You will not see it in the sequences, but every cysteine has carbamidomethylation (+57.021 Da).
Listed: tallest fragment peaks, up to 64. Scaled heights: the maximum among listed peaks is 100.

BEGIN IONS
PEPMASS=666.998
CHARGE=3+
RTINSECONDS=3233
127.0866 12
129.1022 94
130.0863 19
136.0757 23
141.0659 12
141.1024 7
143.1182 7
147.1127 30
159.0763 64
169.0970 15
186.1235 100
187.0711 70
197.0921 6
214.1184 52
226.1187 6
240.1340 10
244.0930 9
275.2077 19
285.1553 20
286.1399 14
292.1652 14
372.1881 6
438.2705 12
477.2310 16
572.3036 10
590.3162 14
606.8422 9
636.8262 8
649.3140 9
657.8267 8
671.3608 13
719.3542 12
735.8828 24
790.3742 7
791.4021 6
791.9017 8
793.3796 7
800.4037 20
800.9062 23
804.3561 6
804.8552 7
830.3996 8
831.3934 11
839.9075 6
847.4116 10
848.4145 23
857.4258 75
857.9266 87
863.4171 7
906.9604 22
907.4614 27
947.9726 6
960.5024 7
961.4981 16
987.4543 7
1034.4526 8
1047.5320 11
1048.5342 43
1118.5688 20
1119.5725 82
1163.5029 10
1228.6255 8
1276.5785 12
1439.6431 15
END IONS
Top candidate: DAVNEEEFRTQELYKK (0.99)
Modifications: none | Formula: C87H135N23O31 | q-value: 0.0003 | Protein match: Eukaryotic translation initiation factor 4 gamma 3 isoform X1 (LOC113495640, A0A7E5VPR5) | Order not fixed by the main ion series: D1-A2, F8-L13
Annotated peaks: y1 147.1127; y2 275.2077; y3 438.2705; y9^2 606.8422; y10^2 671.3608; y11^2 735.8828; y12^2 800.4037; y13^2 857.4258; y14^2 906.9604; b2 187.0711; b3 286.1399; y1-H2O 129.1022; y1-NH3 130.0863; y12-H2O^2 791.4021; y13-H2O^2 848.4145; a2 159.0763; internal AVN 285.1553; imm(Y) 136.0757; y12-H2O^2 iso1 791.9017; y12^2 iso1 800.9062; y13^2 iso1 857.9266; y14^2 iso1 907.4614

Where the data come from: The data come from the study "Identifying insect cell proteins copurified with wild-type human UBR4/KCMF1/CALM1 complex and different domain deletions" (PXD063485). Origin (species): Trichoplusia ni. Complexes overexpressed in High Five cells, purified by HisTrap and size-exclusion chromatography; in-solution urea denaturation, DTT/IAA, digestion with trypsin, LysC or AspN (semi-specific N-terminal search); Orbitrap Exploris 480. Sample conditions: strain: High Five cells; material: purified recombinant human UBR4/KCMF1/CALM1 complex with copurified insect proteins; extract: HisTrap affinity and size-exclusion purification. Protein cleavage by trypsin. Fragmentation was carried out by HCD, with Orbitrap Exploris 480 as the instrument.